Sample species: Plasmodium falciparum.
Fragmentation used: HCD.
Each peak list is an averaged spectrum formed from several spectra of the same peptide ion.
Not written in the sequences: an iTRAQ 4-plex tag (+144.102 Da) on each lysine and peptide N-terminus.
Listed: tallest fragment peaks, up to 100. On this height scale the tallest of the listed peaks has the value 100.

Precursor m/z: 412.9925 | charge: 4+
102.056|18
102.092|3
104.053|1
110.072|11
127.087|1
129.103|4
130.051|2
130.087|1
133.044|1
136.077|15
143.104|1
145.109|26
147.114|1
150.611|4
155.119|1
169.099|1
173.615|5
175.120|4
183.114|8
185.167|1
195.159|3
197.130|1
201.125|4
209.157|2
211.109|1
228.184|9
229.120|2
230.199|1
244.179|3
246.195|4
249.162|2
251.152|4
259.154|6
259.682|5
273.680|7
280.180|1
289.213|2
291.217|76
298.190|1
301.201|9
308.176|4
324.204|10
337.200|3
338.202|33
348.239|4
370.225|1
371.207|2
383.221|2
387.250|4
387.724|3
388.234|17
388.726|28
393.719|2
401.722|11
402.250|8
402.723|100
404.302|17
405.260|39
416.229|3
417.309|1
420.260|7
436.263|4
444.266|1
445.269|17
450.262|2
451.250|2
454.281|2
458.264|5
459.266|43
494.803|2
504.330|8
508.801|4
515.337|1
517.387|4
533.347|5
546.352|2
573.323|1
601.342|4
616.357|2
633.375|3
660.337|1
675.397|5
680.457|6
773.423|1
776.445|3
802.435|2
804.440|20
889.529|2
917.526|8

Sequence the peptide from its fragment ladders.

At charge 4+, a precursor m/z of 412.9925 gives a neutral mass of 1647.941 Da.

y series, read from the C-terminus, starting from water plus a proton (19.018):
y1 291.217: +272.199 = K(+144.10)
y2 405.260: +114.043 = N
y3 504.330: +99.070 = V
y4 633.375: +129.045 = E
The gap from the last y ion to the whole peptide (MH+) is 1015.57, which corresponds to a stretch of undetermined residues

b series from the N-terminal end, starting value H+ (1.007):
b1 417.309: +416.302 = K(+144.10) with the terminal +144.10
b2 546.352: +129.043 = E
b3 675.397: +129.045 = E
b4 804.440: +129.043 = E
b5 917.526: +113.086 = L/I

Joining the ladders at b 917.526 and y 633.375: 99.05 = V

KEEELVEVNK, calculated mass 1647.941 Da, is the peptide that was matched. These steps cannot tell L from I.

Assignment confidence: 0.99
Marked peaks: b4^2+ 402.723; y1 291.217; b5^2+ 459.266; y2 405.260; b3^2+ 338.202; tag ion 145.109; b4 804.440; imm. E 102.056; y2-NH3 388.234; b5 917.526; y3 504.330; b2^2+ 273.680; b3 675.397; b6^2+ 508.801; y2-H2O 387.250; VE-CO internal 201.125; a4 776.445; y4 633.375; b2 546.352; b1^2+ 209.157; VE internal 229.120; b4-H2O^2+ 393.719; a5 889.529; b5-H2O^2+ 450.262; VE-H2O internal 211.109; b1 417.309; b7^2+ 573.323